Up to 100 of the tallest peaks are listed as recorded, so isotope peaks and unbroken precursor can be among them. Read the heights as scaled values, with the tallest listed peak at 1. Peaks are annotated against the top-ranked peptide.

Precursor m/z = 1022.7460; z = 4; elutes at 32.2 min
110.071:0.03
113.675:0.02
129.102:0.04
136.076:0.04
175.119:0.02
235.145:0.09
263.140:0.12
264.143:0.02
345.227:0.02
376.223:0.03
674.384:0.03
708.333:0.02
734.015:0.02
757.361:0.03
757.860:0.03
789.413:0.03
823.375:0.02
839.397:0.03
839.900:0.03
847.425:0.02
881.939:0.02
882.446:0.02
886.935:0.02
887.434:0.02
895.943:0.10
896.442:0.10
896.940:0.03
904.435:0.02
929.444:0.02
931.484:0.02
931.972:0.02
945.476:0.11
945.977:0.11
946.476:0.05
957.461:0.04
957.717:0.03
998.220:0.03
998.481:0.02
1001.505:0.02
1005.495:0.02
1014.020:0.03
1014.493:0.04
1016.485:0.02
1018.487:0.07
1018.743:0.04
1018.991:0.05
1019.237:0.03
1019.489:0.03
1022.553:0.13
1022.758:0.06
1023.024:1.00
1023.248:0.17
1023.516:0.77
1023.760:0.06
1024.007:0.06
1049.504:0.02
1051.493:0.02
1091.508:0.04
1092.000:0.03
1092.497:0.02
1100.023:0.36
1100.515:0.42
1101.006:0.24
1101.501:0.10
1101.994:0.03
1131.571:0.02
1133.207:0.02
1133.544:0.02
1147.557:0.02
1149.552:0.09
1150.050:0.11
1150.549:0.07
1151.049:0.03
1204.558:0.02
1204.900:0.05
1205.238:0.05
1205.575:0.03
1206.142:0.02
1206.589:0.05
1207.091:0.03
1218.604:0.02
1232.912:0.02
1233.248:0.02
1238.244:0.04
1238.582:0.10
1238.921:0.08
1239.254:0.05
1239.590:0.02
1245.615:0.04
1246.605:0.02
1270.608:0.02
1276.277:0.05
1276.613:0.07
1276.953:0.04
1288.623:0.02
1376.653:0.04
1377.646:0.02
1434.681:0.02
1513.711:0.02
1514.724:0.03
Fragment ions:
175.119	y1 +R
345.227	y3 +GI
674.384	y6 +TVE
789.413	y7 +D
904.435	y8 +D
1018.487	y9 +N
1131.571	y10 +L
1245.615	y11 +N
1376.653	y12 +M
1513.711	y13 +H
757.361	y13^2
1051.493	y19^2
1100.023	y20^2 +P
1149.552	y21^2 +V
957.461	y26^3
1204.558	y33^3
1238.244	y34^3 +T
263.140	b2 +VY
376.223	b3 +I
1147.557	b10
1218.604	b11 +A
1434.681	b13 +TD
839.397	b15^2 +DK
895.943	b16^2 +I
945.476	b17^2 +V
1091.508	y20-NH3^2
886.935	b16-H2O^2
1049.504	b20-NH3^2
235.145	a2
110.071	imm H
136.076	imm Y
264.143	b2 isotope
757.860	y13^2 isotope
839.900	b15^2 isotope
887.434	b16-H2O^2 isotope
896.442	b16^2 isotope
896.940	b16^2 2nd isotope
945.977	b17^2 isotope
946.476	b17^2 2nd isotope
1092.000	y20-NH3^2 isotope
1092.497	y20-NH3^2 2nd isotope
1150.050	y21^2 isotope
1150.549	y21^2 2nd isotope
1151.049	y21^2 3rd isotope
1204.900	y33^3 isotope
1205.238	y33^3 2nd isotope
1205.575	y33^3 3rd isotope
1238.582	y34^3 isotope
1238.921	y34^3 2nd isotope
1239.254	y34^3 3rd isotope
1377.646	y12 isotope
1514.724	y13 isotope
Proposed peptide: VYITSQNHGFATDDKIVPAGSELMHMNLNDDTVEGIR (tentative); VYLTSQNHGFATDDKIVPAGSELMHMNLNDDTVEGIR (tentative)
The I/L forms fit the peaks equally well.

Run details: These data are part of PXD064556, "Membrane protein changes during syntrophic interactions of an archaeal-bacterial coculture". Species listed for the study: Nitratidesulfovibrio vulgaris str. Hildenborough and Methanococcus maripaludis S2. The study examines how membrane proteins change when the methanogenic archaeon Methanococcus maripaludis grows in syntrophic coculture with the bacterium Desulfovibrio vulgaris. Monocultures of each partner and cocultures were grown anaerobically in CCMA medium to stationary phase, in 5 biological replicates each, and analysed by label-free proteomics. Digest: trypsin. Fragmentation: HCD; instrument: Orbitrap Exploris 480.